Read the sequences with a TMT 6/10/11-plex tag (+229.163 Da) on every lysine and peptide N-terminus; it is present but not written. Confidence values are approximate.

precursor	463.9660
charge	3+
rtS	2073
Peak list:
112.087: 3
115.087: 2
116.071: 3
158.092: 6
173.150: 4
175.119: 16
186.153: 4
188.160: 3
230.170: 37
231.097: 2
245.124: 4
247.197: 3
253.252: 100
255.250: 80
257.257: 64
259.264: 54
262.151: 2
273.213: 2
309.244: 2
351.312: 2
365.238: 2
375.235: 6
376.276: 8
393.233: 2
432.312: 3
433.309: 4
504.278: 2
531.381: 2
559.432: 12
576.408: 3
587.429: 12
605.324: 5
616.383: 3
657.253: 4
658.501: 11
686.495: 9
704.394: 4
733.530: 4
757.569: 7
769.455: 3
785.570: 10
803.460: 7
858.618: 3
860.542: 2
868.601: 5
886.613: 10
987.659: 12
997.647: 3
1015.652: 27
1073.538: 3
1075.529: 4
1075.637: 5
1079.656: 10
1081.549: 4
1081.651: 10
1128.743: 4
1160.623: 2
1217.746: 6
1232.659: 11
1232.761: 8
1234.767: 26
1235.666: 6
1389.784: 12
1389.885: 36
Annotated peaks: 230.170 tag ion, 1389.885 prec, 1015.652 b5, 175.119 y1, 559.432 a1, 987.659 a5, 587.429 b1, 658.501 a2, 785.570 b3, 886.613 b4, 686.495 b2, 757.569 a3, 803.460 y7, 375.235 y3, 158.092 y1-NH3, 605.324 y5, 868.601 b4-H2O, 704.394 y6, 245.124 y2-NH3, 1128.743 b6, 858.618 a4, 997.647 b5-H2O, 112.087 immonium R-NH3, 504.278 y4, 262.151 y2, 393.233 y7-H2O++
Putative peptide: KVVTELSR [almost certain, 99%]
Chemical formula: C56[13C]8H114N14[15N]2O17; Theoretical neutral mass: 1388.8757 Da; Error: +0.3 ppm; Intensity explained: 35%; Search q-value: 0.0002; Observed mass: 1388.876 Da

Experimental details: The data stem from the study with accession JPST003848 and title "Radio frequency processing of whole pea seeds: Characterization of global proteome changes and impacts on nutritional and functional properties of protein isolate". The sample was taken from Lathyrus oleraceus subsp. oleraceus. Conditions of this sample: material: seed protein isolate. The digesting enzyme was trypsin. Mass spectrometer: Q Exactive.